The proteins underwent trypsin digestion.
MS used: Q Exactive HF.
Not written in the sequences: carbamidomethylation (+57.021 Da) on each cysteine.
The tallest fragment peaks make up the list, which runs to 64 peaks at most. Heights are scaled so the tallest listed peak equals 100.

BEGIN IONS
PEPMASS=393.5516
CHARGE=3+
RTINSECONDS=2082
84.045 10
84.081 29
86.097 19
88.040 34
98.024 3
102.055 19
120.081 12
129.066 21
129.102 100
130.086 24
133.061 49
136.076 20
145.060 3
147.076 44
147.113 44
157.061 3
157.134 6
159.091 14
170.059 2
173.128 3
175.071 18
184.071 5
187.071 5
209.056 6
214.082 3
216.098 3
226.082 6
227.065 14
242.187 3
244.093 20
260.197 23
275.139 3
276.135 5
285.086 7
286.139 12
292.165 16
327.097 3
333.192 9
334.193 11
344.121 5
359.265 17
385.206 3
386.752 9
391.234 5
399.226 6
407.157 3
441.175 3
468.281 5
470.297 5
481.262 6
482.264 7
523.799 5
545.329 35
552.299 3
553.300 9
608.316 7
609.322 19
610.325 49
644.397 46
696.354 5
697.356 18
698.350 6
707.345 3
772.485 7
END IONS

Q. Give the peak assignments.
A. 84.045 is Imm-E-H2O; 84.081 is Imm-K-NH3; 86.097 is Imm-L/I; 88.040 is a1; 102.055 is Imm-E; 129.102 is y1-H2O; 130.086 is y1-NH3; 136.076 is Imm-Y; 147.113 is y1; 216.098 is a2; 226.082 is b2-H2O; 227.065 is b2-NH3; 242.187 is y2-H2O; 244.093 is b2; 260.197 is y2; 286.139 is int. VGE; 359.265 is y3; 385.206 is int. VGEV; 386.752 is y7++; 391.234 is int. YKV; 399.226 is int. GEVL; 407.157 is b3; 468.281 is y8++; 470.297 is y4-H2O; 523.799 is y9-NH3++; 545.329 is y5; 644.397 is y6; 772.485 is y7

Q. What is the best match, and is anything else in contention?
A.
* DQYKVGEVLK (99%)

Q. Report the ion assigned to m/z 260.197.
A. mz=260.197; ion=y2; description=the last 2 residues (LK), charge 1+

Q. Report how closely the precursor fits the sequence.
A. From the calculated m/z, 393.5520, an error of -1.1 ppm follows.

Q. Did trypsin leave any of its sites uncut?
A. Cleavage did not occur after K4; the total is 1.

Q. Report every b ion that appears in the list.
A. b2 and b3.